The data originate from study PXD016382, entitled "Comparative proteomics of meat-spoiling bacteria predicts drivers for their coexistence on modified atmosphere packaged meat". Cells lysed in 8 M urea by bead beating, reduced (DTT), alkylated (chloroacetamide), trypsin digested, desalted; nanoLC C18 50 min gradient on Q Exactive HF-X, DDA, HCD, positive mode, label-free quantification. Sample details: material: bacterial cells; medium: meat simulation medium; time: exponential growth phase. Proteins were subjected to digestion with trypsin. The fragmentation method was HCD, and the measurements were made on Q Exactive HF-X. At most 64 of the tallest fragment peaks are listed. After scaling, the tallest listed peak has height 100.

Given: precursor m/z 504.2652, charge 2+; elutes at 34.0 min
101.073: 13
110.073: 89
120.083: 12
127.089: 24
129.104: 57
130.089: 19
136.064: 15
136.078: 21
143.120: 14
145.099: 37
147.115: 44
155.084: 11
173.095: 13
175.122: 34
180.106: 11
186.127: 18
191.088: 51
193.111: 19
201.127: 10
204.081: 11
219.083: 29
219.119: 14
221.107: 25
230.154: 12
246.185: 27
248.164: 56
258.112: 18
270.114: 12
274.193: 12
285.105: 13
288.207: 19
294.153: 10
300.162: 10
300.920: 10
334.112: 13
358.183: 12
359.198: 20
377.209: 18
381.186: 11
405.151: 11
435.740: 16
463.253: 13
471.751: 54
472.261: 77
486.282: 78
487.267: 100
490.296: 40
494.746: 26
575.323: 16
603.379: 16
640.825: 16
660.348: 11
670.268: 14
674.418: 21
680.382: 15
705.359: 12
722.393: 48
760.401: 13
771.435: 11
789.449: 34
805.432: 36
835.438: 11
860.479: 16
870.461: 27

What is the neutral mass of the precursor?
That works out to 1006.516 Da: (m/z − 1.00728) × 2.

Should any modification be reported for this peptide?
Yes; oxidation on M1.

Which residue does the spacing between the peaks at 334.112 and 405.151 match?
The residue matching the gap of 71.039 is alanine (A), residue mass 71.037.

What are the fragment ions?
147.115 [y1], 248.164 [y2], 377.209 [y3], 490.296 [y4], 603.379 [y5], 674.418 [y6], 789.449 [y7], 860.479 [y8], 219.083 [b2], 334.112 [b3], 405.151 [b4], 129.104 [y1-H2O], 130.089 [y1-NH3], 230.154 [y2-H2O], 359.198 [y3-H2O], 771.435 [y7-H2O], 155.084 [b2-CH4SO], 270.114 [b3-CH4SO], 191.088 [a2], 258.112 [internal-ADA], 300.162 [internal-DAI]

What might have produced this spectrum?
M[Oxidation]ADAIIETK - very strong, 99%

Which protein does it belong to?
Small ribosomal subunit protein uS2 (rpsB, A0A1D2K665, Brochothrix thermosphacta), residues 217 to 225.

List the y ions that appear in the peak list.
y1, y2, y3, y4, y5, y6, y7 and y8.